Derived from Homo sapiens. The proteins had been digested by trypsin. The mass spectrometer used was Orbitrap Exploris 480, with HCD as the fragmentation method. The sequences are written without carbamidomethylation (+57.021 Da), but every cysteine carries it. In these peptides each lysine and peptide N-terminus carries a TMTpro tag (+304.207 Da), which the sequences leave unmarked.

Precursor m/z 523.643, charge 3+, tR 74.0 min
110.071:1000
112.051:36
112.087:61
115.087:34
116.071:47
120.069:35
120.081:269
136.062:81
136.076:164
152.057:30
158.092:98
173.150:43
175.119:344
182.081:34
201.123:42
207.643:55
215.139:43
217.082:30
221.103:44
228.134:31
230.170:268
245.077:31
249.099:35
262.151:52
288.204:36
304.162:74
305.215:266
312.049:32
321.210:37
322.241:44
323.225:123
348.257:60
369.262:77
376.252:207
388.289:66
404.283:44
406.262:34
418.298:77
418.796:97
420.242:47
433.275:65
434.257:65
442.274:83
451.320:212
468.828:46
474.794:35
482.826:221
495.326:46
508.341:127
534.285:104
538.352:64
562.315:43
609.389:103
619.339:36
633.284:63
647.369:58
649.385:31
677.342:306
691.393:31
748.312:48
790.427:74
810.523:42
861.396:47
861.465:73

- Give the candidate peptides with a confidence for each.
  QEDIAVTGK (prob. 0.99)

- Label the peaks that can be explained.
  305.215 tag ion, 433.275 b1, 451.320 y1, 508.341 y2, 562.315 b2, 609.389 y3, 677.342 b3, 790.427 b4, 861.465 b5